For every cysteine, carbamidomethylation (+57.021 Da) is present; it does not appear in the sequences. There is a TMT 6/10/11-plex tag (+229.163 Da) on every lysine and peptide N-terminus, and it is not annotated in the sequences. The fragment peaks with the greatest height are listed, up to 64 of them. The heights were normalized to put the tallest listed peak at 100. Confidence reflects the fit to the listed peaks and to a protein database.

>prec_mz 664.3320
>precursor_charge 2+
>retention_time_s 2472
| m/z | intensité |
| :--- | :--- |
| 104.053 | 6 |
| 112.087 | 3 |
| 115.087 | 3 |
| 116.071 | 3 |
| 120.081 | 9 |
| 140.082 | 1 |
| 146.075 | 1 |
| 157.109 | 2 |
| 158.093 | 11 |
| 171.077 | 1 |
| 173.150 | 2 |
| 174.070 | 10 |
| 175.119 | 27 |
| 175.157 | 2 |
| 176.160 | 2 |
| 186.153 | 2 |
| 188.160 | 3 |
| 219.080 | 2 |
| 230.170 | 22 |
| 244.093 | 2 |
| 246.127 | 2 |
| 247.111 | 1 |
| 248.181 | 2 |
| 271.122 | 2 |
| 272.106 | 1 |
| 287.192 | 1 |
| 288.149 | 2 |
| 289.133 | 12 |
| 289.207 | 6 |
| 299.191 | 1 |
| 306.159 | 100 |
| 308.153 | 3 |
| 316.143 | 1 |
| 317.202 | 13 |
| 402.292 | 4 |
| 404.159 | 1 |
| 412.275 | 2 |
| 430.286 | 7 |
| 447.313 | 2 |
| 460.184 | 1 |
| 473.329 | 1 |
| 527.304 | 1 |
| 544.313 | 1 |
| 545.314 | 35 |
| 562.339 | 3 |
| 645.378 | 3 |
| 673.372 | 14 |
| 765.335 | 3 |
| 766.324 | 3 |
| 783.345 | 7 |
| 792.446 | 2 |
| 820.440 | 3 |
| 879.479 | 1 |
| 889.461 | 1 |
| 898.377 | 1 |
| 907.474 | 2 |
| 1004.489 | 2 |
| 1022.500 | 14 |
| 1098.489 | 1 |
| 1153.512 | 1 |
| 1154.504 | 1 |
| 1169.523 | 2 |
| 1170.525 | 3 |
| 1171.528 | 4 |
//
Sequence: SLDQFSDMR
How sure: almost certain
Close rivals: nothing close
Modified residues: only the fixed ones
Formula: C53[13C]4H91N14[15N]O19S
Precursor mass error: +4.0 ppm
Intensity explained: 82%
Cleavages seen: 8 of 8
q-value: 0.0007
Species: Mus musculus
Neutral mass: 1326.649 Da
Assigned peaks:
y2: 306.159
b3: 545.314
y1: 175.119
tag ion: 230.170
b4: 673.372
b7: 1022.500
b1: 317.202
y2-NH3: 289.133
y1-NH3: 158.093
immonium F: 120.081
b2: 430.286
y6: 783.345
immonium M: 104.053
a1: 289.207
a2: 402.292
b5: 820.440
immonium R-NH3: 112.087
y6-NH3: 766.324
a4: 645.378
y6-H2O: 765.335
y2-H2O: 288.149
a5: 792.446
y1-H2O: 157.109
b6: 907.474
b7-H2O: 1004.489
b2-H2O: 412.275
internal-DQ: 244.093
b6-H2O: 889.461
y7: 898.377
b3-H2O: 527.304
y3-NH3: 404.159
a6: 879.479

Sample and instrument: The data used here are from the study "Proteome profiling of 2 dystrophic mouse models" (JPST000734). This sample is of Mus musculus origin. Proteins were cut into peptides with trypsin. Acquisition details: instrument Q Exactive, fragmentation HCD.